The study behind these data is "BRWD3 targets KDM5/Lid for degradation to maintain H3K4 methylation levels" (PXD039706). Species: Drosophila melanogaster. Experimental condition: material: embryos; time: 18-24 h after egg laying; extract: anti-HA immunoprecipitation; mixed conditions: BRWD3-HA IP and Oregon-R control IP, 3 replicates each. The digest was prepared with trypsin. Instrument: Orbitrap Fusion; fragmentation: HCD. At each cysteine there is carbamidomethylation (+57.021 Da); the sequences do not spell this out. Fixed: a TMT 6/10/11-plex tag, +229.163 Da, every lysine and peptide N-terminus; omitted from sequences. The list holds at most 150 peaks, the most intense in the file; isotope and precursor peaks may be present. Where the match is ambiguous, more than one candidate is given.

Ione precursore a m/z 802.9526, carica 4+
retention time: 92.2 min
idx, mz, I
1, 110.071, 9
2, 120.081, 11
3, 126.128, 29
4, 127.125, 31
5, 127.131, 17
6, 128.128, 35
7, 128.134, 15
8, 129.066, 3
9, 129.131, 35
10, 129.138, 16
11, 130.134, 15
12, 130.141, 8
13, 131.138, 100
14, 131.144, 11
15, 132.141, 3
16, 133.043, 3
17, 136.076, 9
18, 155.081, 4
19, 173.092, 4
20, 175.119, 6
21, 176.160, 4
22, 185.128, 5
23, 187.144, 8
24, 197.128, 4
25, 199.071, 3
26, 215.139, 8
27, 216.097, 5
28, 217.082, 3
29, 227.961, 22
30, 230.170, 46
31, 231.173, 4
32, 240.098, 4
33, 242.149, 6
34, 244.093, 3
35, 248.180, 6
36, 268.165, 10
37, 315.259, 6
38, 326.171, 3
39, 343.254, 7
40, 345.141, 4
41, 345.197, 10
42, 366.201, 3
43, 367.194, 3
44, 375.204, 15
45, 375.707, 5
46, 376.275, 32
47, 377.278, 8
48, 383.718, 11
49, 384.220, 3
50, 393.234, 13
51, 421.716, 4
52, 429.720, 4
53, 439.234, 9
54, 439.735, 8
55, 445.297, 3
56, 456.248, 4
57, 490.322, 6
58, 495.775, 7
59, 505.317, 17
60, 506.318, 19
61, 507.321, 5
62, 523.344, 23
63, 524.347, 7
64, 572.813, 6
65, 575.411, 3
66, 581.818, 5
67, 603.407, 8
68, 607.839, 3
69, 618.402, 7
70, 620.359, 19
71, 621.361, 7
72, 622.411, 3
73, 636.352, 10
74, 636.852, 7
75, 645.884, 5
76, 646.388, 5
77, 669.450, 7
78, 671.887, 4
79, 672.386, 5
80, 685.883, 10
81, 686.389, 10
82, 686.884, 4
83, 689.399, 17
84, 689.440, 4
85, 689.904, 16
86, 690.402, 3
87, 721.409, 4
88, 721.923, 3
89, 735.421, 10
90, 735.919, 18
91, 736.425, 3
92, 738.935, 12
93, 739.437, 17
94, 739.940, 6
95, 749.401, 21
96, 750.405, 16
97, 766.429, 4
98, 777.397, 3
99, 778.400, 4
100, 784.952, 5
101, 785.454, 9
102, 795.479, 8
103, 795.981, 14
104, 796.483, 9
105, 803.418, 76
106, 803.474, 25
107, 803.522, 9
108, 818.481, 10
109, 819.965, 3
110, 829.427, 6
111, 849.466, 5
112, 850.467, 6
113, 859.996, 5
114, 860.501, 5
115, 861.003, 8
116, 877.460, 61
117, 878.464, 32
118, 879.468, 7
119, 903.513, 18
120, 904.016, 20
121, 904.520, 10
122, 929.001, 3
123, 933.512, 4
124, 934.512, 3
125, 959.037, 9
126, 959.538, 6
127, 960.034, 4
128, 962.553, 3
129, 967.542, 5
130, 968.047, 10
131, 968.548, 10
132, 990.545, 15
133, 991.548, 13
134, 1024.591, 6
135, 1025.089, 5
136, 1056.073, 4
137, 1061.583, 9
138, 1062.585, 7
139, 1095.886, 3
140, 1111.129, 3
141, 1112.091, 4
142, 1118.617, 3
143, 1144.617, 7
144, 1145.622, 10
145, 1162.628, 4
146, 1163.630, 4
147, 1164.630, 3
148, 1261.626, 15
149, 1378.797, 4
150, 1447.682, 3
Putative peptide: YLNEQIATLQSELVSKDEALEK, probability 99%
Mods: only the fixed ones
Elemental formula: C134[13C]12H241N30[15N]3O46
Mass error: -1.1 ppm
Intensity explained: 62%
Bonds covered: 21 of 21
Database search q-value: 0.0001
Species: Drosophila melanogaster
Order not fixed by the main ion series: none
Assignments: 376.275 y(1), 505.317 y(2), 618.402 y(3), 689.440 y(4), 818.481 y(5), 933.512 y(6), 645.884 y(7) 2+, 689.399 y(8) 2+, 738.935 y(9) 2+, 795.479 y(10) 2+, 859.996 y(11) 2+, 903.513 y(12) 2+, 967.542 y(13) 2+, 393.234 b(1), 506.318 b(2), 620.359 b(3), 749.401 b(4), 877.460 b(5), 990.545 b(6), 1061.583 b(7), 1162.628 b(8), 959.037 y(13)-NH3 2+, 1144.617 b(8)-H2O, 721.409 a(4), 849.466 a(5), 962.553 a(6), 345.141 internal-QSE, 136.076 immonium Y, 230.170 intact tag, 126.128 reporter ion, 127.125 reporter ion, 127.131 reporter ion, 128.128 reporter ion, 128.134 reporter ion, 129.131 reporter ion, 129.138 reporter ion, 130.134 reporter ion, 130.141 reporter ion, 131.138 reporter ion, 131.144 reporter ion, 132.141 reporter ion isotope, 231.173 intact tag isotope, 377.278 y(1) isotope, 507.321 b(2) isotope, 621.361 b(3) isotope, 646.388 y(7) 2+ isotope, 689.904 y(8) 2+ isotope, 690.402 y(8) 2+ 2nd isotope, 739.437 y(9) 2+ isotope, 739.940 y(9) 2+ 2nd isotope, 750.405 b(4) isotope, 795.981 y(10) 2+ isotope, 796.483 y(10) 2+ 2nd isotope, 860.501 y(11) 2+ isotope, 861.003 y(11) 2+ 2nd isotope, 878.464 b(5) isotope, 879.468 b(5) 2nd isotope, 904.016 y(12) 2+ isotope, 904.520 y(12) 2+ 2nd isotope, 934.512 y(6) isotope, 959.538 y(13)-NH3 2+ isotope, 960.034 y(13)-NH3 2+ 2nd isotope, 968.047 y(13) 2+ isotope, 968.548 y(13) 2+ 2nd isotope, 991.548 b(6) isotope, 1062.585 b(7) isotope, 1145.622 b(8)-H2O isotope, 1163.630 b(8) isotope, 1164.630 b(8) 2nd isotope